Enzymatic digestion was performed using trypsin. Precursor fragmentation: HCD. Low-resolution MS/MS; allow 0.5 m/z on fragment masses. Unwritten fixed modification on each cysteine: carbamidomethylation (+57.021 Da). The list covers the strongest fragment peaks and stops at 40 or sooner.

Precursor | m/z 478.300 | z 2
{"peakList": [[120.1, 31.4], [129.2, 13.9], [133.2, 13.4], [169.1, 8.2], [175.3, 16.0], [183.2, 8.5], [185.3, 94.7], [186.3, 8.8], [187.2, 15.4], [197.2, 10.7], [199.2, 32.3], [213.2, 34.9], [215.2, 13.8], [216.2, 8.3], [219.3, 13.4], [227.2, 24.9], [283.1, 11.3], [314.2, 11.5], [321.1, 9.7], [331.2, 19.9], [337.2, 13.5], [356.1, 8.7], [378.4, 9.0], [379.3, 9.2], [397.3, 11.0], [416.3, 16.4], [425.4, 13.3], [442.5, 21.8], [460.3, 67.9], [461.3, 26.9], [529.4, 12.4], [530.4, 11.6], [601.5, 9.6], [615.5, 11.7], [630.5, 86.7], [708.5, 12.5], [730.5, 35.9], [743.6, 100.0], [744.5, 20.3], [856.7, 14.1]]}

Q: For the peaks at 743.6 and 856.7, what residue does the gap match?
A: For a gap of 113.1, the match is leucine or isoleucine (L/I), with residue mass 113.1.

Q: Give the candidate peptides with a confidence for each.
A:
* VLLGLEGVR: confident, 99%

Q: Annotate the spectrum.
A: 743.6 (y7), 185.3 (a2), 630.5 (y6), 460.3 (y4), 213.2 (b2), 461.3 (y4 isotope), 744.5 (y7 isotope), 331.2 (y3), 175.3 (y1), 856.7 (y8)

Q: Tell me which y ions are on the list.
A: y1, y3, y4, y6, y7 and y8.